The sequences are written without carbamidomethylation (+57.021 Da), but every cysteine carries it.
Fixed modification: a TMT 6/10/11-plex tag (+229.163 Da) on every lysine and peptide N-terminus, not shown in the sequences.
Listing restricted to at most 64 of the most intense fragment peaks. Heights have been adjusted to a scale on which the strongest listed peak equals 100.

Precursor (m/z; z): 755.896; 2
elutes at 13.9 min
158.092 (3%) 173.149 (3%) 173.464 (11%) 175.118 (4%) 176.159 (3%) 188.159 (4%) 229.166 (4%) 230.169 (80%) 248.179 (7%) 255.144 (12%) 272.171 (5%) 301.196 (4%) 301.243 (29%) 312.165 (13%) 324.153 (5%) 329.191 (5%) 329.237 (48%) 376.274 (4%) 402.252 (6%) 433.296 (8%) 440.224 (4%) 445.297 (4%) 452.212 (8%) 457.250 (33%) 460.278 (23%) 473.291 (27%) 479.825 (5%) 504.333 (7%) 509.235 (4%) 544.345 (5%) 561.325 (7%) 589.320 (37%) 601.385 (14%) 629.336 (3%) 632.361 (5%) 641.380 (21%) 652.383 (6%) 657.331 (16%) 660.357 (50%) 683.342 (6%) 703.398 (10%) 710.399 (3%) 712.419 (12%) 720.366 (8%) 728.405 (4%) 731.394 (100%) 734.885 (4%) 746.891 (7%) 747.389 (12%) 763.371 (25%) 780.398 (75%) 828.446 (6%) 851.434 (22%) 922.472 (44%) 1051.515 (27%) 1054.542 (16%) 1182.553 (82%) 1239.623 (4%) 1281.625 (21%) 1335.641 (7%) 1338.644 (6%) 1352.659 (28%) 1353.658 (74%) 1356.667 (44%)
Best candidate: VMEAAPPEQGPR
ID confidence: firm, 99%
Other contenders: none in contention
Calculated monoisotopic mass: 1509.7813 Da; Intensity explained: 68%; Cleavages seen: 10 of 11; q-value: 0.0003; Neutral mass: 1509.777 Da; Order not fixed by the main ion series: P7-E8
Annotation:
158.092 (3%)[y1-NH3+] 173.149 (3%)[?] 173.464 (11%)[?] 175.118 (4%)[y1+] 176.159 (3%)[?] 188.159 (4%)[?] 229.166 (4%)[?] 230.169 (80%)[intact tag] 248.179 (7%)[?] 255.144 (12%)[y2-NH3+] 272.171 (5%)[y2+] 301.196 (4%)[?] 301.243 (29%)[a1+] 312.165 (13%)[y3-NH3+] 324.153 (5%)[int(PPE)] 329.191 (5%)[y3+] 329.237 (48%)[b1+] 376.274 (4%)[?] 402.252 (6%)[?] 433.296 (8%)[?] 440.224 (4%)[y4-NH3+] 445.297 (4%)[?] 452.212 (8%)[int(PPEQ)] 457.250 (33%)[y4+] 460.278 (23%)[b2+] 473.291 (27%)[?] 479.825 (5%)[?] 504.333 (7%)[?] 509.235 (4%)[int(PPEQG)] 544.345 (5%)[?] 561.325 (7%)[a3+] 589.320 (37%)[b3+] 601.385 (14%)[?] 629.336 (3%)[?] 632.361 (5%)[a4+] 641.380 (21%)[?] 652.383 (6%)[?] 657.331 (16%)[?] 660.357 (50%)[b4+] 683.342 (6%)[y6+] 703.398 (10%)[a5+] 710.399 (3%)[?] 712.419 (12%)[?] 720.366 (8%)[?] 728.405 (4%)[?] 731.394 (100%)[b5+] 734.885 (4%)[?] 746.891 (7%)[prec-H2O++] 747.389 (12%)[prec-NH3++] 763.371 (25%)[y7-NH3+] 780.398 (75%)[y7+] 828.446 (6%)[b6+] 851.434 (22%)[y8+] 922.472 (44%)[y9+] 1051.515 (27%)[y10+] 1054.542 (16%)[b8+] 1182.553 (82%)[y11+] 1239.623 (4%)[b10+] 1281.625 (21%)[?] 1335.641 (7%)[?] 1338.644 (6%)[?] 1352.659 (28%)[?] 1353.658 (74%)[?] 1356.667 (44%)[?]

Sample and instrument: The analysed material came from Thermochaetoides thermophila. Recorded for this sample: strain: CGMCC 3.17990; material: mycelium; medium: CCM medium; time: 3 days growth; temperature: 30, 50 and 55 °C mixed in one TMT set; fraction: 8. Peptides were produced with trypsin as the protease. Which instrument and fragmentation? Q Exactive Plus and HCD.